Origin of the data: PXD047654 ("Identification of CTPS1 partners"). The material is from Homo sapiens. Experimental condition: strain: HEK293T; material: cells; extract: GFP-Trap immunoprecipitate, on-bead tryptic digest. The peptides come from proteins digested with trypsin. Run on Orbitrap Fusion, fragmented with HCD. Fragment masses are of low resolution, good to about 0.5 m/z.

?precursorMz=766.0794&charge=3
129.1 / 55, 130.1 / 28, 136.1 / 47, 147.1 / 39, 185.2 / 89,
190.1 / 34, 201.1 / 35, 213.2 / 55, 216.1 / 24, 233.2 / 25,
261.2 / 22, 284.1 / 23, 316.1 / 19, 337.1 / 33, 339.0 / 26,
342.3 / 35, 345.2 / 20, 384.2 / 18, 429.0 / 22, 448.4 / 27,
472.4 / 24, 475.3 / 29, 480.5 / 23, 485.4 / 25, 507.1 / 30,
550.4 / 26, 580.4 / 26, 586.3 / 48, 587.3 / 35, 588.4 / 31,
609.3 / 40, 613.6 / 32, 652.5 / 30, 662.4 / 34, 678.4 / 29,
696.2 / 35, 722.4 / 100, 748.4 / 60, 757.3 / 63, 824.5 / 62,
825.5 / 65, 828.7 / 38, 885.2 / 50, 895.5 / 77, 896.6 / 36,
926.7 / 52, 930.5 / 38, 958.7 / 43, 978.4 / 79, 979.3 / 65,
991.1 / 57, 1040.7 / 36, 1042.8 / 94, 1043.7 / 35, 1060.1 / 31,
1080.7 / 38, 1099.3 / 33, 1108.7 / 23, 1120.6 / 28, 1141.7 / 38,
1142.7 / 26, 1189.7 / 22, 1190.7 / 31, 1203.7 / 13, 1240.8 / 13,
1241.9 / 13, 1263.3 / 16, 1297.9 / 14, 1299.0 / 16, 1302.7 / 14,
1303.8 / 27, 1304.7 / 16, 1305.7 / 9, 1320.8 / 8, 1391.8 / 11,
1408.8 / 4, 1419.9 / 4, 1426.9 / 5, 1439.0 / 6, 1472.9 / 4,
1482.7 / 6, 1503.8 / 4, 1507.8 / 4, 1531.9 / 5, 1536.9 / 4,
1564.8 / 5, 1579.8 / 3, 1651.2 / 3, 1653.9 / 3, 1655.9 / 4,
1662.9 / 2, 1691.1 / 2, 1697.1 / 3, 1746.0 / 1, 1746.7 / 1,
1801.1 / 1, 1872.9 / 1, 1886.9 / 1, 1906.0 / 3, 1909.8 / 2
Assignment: VLEWIDDKGVFVAGYESLKK
ID confidence: firm
Calculated monoisotopic mass: 2295.2151 Da
Share of listed intensity explained: 35%
Cleavages seen: 13 of 19
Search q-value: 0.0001
Protein: Integrator complex assembly factor WDR73 (WDR73, Q6P4I2)
Position in protein: 29-48
Organism: Homo sapiens
Order taken from the database: D6-G9, Y15-E16, S17-K19
Explained peaks: 147.1 y1 +K | 475.3 y4 +SLK | 384.2 y6++ +YE | 824.5 y7 +G | 895.5 y8 +A | 448.4 y8++ | 1141.7 y10 +FV | 1240.8 y11 +V | 1655.9 y15 | 828.7 y15++ | 885.2 y16++ +I | 978.4 y17++ +W | 1042.8 y18++ +E | 1099.3 y19++ +L | 213.2 b2 +VL | 342.3 b3 +E | 1302.7 b11 | 1472.9 b13 +VA | 129.1 y1-H2O | 1408.8 y13-NH3 | 185.2 a2 | 136.1 imm Y | 896.6 y8 M+1 | 1142.7 y10 M+1